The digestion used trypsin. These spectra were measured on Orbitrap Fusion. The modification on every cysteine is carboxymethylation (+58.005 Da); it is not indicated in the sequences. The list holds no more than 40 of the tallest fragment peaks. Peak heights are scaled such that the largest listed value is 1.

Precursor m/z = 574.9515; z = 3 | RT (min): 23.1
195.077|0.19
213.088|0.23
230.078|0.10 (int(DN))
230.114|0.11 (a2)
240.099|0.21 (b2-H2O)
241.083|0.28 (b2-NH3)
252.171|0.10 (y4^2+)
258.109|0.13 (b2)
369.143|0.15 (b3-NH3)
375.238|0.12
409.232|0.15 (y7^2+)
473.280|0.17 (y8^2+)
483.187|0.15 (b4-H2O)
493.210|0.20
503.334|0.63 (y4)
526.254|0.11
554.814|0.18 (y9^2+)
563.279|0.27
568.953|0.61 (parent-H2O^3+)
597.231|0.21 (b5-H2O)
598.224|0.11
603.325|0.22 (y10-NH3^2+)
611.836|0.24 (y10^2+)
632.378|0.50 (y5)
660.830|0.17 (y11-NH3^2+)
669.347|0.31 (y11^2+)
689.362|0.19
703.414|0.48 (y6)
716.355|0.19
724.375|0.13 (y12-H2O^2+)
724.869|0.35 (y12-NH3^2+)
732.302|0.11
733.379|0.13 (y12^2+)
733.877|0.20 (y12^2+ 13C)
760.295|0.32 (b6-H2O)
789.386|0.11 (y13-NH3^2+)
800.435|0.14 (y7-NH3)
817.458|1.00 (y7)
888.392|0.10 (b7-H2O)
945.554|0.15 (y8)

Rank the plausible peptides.
QEQDNYKNAESLRK - 99%

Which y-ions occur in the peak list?
y4, y5, y6, y7, y8, y9, y10, y11 and y12.

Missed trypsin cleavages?
2 missed, following K7 and R13.

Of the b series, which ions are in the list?
b2.

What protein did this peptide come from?
Paramyosin (MEDL_24660, A0A8S3RM96), residues 698 to 711.